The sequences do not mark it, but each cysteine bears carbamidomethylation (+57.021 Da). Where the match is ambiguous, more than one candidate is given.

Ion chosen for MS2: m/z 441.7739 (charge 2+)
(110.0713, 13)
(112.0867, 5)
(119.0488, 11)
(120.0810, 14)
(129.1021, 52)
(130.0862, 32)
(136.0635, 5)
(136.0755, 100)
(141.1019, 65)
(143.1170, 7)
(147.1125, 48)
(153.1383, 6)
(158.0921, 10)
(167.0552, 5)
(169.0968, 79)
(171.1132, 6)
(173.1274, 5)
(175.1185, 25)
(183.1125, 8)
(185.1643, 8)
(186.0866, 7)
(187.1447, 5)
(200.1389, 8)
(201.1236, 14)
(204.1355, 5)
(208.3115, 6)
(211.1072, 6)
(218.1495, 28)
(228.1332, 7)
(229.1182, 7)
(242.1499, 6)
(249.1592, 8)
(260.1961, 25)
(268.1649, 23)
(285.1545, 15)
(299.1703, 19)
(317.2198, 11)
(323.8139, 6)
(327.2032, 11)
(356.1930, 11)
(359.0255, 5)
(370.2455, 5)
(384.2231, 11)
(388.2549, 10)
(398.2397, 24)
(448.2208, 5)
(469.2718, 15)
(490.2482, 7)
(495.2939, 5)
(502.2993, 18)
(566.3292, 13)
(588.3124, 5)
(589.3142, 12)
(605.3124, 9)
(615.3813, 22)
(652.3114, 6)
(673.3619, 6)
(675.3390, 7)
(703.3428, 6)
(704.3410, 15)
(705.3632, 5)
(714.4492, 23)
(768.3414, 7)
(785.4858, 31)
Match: PAVINAVAK
Chance of being right: 99%
Calculated monoisotopic mass: 881.5335 Da
Mass error: -0.2 ppm
Share of listed intensity explained: 61%
Stretches of unproven order: none
Ion assignments: b2 (169.0968), a2 (141.1019), y1-H2O (129.1021), y1 (147.1125), y1-NH3 (130.0862), y8 (785.4858), y2 (218.1495), int AVIN (398.2397), y7 (714.4492), b3 (268.1649), y6 (615.3813), int INA (299.1703), y5 (502.2993), int NAV (285.1545), y2-NH3 (201.1236), b6 (566.3292), int NAVA (356.1930), int VIN (327.2032), y3 (317.2198), int NA-CO (158.0921), y4 (388.2549), y2-H2O (200.1389), int NA (186.0866), int IN (228.1332), int AV-CO (143.1170), int AV (171.1132), int AVA (242.1499), b5 (495.2939), y4-H2O (370.2455)

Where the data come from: Digestion: trypsin. Mass spectrometer Q Exactive, fragmentation HCD.